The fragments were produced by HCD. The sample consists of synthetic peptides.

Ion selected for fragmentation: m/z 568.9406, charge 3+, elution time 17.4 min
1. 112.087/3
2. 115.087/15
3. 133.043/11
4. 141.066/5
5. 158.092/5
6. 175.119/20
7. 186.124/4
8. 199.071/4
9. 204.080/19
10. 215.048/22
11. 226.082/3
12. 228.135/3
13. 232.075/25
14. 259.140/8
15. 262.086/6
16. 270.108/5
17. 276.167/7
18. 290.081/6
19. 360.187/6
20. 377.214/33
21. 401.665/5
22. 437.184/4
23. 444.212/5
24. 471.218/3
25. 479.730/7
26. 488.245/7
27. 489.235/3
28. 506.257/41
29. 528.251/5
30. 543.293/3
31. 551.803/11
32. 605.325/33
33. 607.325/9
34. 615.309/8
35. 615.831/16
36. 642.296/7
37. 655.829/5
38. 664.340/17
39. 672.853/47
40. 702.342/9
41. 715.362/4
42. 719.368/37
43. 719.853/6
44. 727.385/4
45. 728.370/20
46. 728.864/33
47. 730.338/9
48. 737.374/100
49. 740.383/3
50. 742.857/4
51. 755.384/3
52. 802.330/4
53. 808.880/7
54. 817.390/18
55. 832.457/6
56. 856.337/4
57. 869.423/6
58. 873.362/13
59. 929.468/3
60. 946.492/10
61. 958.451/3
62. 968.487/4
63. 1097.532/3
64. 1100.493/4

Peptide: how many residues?
Number of residues: 14.

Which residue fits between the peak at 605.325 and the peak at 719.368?
Measured gap 114.043 versus residue mass 114.043: a match to asparagine (N).

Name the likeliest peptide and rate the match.
AC(cam)ENQRNLNVETTR
Match confidence: 0.99

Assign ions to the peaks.
112.087 imm R-NH3; 133.043 imm C(cam); 158.092 y(1)-NH3; 175.119 y(1); 204.080 a(2); 228.135 internal NL; 232.075 b(2); 259.140 y(2)-NH3; 262.086 internal C(cam)E-CO; 276.167 y(2); 290.081 internal C(cam)E; 360.187 y(6)^2+; 377.214 y(3); 437.184 b(7)^2+; 444.212 internal NVET; 488.245 y(4)-H2O; 489.235 y(4)-NH3; 506.257 y(4); 528.251 internal ENQR; 543.293 y(9)-NH3^2+; 551.803 y(9)^2+; 605.325 y(5); 615.831 y(10)^2+; 664.340 y(11)-NH3^2+; 672.853 y(11)^2+; 702.342 y(6)-NH3; 719.368 y(6); 728.370 y(12)-H2O^2+; 728.864 y(12)-NH3^2+; 737.374 y(12)^2+; 808.880 y(13)-NH3^2+; 817.390 y(13)^2+; 832.457 y(7); 856.337 b(7)-NH3; 873.362 b(7); 929.468 y(8)-NH3; 946.492 y(8); 1100.493 b(9)

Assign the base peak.
The annotation at m/z 737.374 is y(12)^2+, which stands for the last 12 residues (ENQRNLNVETTR), charge 2+.